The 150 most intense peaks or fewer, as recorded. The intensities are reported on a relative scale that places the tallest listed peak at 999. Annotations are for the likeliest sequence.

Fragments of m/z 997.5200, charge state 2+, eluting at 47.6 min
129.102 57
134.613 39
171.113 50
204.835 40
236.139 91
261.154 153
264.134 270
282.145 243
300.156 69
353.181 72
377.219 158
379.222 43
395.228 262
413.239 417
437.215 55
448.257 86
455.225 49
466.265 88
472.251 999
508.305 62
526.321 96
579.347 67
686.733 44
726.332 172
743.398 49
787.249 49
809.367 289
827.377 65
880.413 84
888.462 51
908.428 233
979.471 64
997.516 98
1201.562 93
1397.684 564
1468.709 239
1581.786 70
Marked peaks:
261.154 → y2 +NK
472.251 → y4 +PN
743.398 → y7 +ATV
1201.562 → y11
1397.684 → y13 +PV
1468.709 → y14 +A
1581.786 → y15 +I
300.156 → b2 +[Acetyl]-EK
413.239 → b3 +L
526.321 → b4 +I
129.102 → y1-H2O
455.225 → y4-NH3
282.145 → b2-H2O
395.228 → b3-H2O
508.305 → b4-H2O
579.347 → b5-H2O
997.516 → parent²⁺
171.113 → int VA
Possible peptides:
- [Acetyl]-EKLIAPVAEEEATVPNNK (0.35)

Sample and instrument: The biological source of the sample is Homo sapiens. Recorded for this sample: run type: fraction series; material: kidney cortex biopsy, pooled; fraction: gel slice 17. Enzymatic digestion was performed using trypsin. The spectra were recorded on Q Exactive HF.